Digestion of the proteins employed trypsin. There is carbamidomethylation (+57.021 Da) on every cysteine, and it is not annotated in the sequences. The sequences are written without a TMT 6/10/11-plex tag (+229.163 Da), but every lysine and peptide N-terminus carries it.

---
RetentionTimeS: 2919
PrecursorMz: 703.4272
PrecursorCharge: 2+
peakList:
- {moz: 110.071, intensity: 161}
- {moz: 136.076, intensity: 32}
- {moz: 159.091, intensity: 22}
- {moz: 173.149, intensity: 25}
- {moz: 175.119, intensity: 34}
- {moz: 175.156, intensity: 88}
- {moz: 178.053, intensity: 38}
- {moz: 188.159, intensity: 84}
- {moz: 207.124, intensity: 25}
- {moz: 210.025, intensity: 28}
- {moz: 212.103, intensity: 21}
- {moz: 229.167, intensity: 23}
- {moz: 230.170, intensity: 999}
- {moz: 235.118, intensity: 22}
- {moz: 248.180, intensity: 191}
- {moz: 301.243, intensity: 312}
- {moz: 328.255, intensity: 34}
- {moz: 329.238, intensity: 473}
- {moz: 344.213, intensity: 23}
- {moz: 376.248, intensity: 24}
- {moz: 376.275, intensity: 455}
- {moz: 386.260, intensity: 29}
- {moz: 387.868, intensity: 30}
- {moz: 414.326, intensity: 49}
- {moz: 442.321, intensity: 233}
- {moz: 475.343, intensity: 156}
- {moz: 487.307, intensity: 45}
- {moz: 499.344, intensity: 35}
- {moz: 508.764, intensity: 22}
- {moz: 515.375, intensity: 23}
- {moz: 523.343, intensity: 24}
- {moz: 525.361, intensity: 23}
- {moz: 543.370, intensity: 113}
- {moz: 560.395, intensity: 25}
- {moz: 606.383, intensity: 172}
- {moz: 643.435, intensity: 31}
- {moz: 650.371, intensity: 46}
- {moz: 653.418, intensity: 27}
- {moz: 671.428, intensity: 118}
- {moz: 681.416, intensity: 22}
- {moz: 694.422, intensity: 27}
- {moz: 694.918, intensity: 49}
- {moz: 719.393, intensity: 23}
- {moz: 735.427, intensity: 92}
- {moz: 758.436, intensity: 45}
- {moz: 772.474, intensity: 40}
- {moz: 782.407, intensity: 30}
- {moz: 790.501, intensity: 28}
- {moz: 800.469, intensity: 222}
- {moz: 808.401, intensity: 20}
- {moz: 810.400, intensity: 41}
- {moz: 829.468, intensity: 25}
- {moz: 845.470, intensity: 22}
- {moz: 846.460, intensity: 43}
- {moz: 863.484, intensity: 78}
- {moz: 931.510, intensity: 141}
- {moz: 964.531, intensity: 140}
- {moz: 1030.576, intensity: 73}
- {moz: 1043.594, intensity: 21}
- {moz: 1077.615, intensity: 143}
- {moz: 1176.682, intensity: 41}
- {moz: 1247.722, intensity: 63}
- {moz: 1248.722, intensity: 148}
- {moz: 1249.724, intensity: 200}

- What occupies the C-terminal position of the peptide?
  Lysine, K.

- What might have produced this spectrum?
  VLTQEMVK
Confidence: 0.99

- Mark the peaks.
  cleaved tag	230.170
b1	329.238
y1	376.275
a1	301.243
b2	442.321
b5	800.469
y3	606.383
y2	475.343
y7	1077.615
b6	931.510
y6	964.531
b4	671.428
b3	543.370
y4	735.427
y5	863.484
b7	1030.576
parent-NH3(2+)	694.918
a2	414.326
y5-NH3	846.460
a5	772.474
a4	643.435
b4-H2O	653.418
parent-H2O(2+)	694.422
a3	515.375
b3-H2O	525.361
y5-H2O	845.470
Probable second peptide in the scan: GVTYCPHCDGPLFK/3 at m/z 703.69, with b2 386.260, b3 487.307, y2 523.343, b4 650.371, y5 790.501, b5 810.400